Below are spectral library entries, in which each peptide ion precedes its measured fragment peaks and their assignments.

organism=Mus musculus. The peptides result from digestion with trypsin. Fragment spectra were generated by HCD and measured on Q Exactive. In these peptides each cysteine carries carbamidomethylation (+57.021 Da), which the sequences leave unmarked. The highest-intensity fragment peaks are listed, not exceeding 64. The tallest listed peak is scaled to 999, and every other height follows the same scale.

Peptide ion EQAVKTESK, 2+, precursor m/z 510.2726
72.081	532	Imm-V
74.060	82	Imm-T
84.044	374	Imm-E-18
84.081	323	Imm-K-17
86.096	999	?
101.071	141	Imm-Q
102.055	247	a1
110.071	197	?
112.086	60	?
120.080	67	?
129.065	454	?
129.101	434	y1-18
130.085	178	y1-17
131.117	106	?
136.075	124	?
143.117	228	?
147.075	112	?
147.112	294	y1
158.091	86	?
159.076	57	?
159.111	364	?
169.060	55	?
171.111	80	?
173.127	68	?
175.118	260	?
186.086	120	?
187.106	144	?
195.074	84	?
199.179	60	?
200.101	76	?
201.121	89	?
212.101	186	?
215.136	79	?
223.070	58	?
225.122	67	?
234.143	60	y2
240.096	637	b2-18
240.133	59	?
241.077	81	b2-17
242.148	104	?
258.107	147	b2
258.142	113	?
272.167	95	?
275.170	96	?
283.138	68	?
301.185	68	?
311.133	476	b3-18
329.145	83	b3
346.206	179	y6^2+
365.179	68	?
382.207	91	?
431.230	60	?
459.291	94	?
487.249	74	?
501.257	54	precursor-18^2+
560.340	113	?
591.254	64	?
592.330	108	y5
646.317	61	?
719.311	62	?
747.359	154	?
762.429	68	y7
832.396	117	?
834.412	54	?
Reliability: confident, 99%

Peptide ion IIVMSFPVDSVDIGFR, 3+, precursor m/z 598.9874
129.101	159	?
136.075	369	?
143.117	104	int IG-28
155.117	118	?
158.091	115	y1-17
159.112	137	?
169.133	314	int PV-28
171.112	116	int IG
175.118	422	y1
183.112	61	?
183.149	105	?
185.091	111	?
185.164	159	int IV-28
197.127	183	int PV
199.107	100	?
199.180	779	a2
201.122	214	int DI-28
203.120	132	int VM-28
211.142	94	?
213.086	371	?
213.159	167	int IV
215.138	129	?
227.102	111	?
227.174	544	b2
229.118	146	int DI
231.115	146	int VM
243.133	60	?
300.137	118	int VMS-18
312.153	637	int PVD
318.147	113	int VMS
326.244	149	b3
330.180	165	?
362.182	108	y3-17
379.205	383	y3
381.176	101	?
399.188	99	int PVDS
417.159	60	int DSVD
443.267	185	?
492.291	869	y4
513.350	233	?
526.290	105	?
542.333	231	?
544.316	96	b5
578.299	102	?
590.846	92	?
607.318	999	y5
613.283	113	int PVDSVD
621.374	104	?
625.346	90	?
639.368	333	?
673.373	119	b6-18
691.384	153	b6
695.910	124	?
706.389	178	y6
765.396	139	?
772.417	290	?
793.417	523	y7
885.507	177	?
886.496	172	?
908.444	908	y8
984.561	112	?
1007.514	211	y9
1099.591	114	?
1104.563	372	y10
Reliability: confident, 99%